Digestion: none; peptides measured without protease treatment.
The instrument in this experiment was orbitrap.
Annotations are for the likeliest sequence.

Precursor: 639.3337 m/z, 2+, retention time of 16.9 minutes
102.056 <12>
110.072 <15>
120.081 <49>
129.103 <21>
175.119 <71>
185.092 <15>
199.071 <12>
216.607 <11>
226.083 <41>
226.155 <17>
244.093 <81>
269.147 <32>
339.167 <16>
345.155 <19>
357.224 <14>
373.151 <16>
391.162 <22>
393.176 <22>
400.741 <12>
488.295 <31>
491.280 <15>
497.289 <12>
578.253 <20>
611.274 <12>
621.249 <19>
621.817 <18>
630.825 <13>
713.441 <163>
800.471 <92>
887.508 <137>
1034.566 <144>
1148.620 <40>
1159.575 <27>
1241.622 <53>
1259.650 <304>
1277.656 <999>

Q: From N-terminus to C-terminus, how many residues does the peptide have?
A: 11 residues long.

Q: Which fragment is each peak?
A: 175.119 (y1 +R) | 488.295 (y4 +NAK) | 713.441 (y6 +PK) | 357.224 (y6 2+) | 800.471 (y7 +S) | 400.741 (y7 2+) | 887.508 (y8 +S) | 1034.566 (y9 +F) | 1148.620 (y10 +N) | 244.093 (b2 +EN) | 391.162 (b3 +F) | 226.083 (b2-H2O) | 373.151 (b3-H2O) | 102.056 (a1) | 630.825 (parent-NH3 2+) | 1277.656 (parent) | 120.081 (imm. F)

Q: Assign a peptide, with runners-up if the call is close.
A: ENFSSPKNAKR
Match probability: 99%
Could also be: none

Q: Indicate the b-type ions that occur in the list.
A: b2 and b3.

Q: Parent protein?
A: Structural maintenance of chromosomes protein 6 (SMC6, Q96SB8), residues 7 to 17.

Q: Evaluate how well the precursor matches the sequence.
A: The calculated m/z is 639.3335, so the error is +0.4 ppm.

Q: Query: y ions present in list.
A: y1, y4, y6, y7, y8, y9 and y10.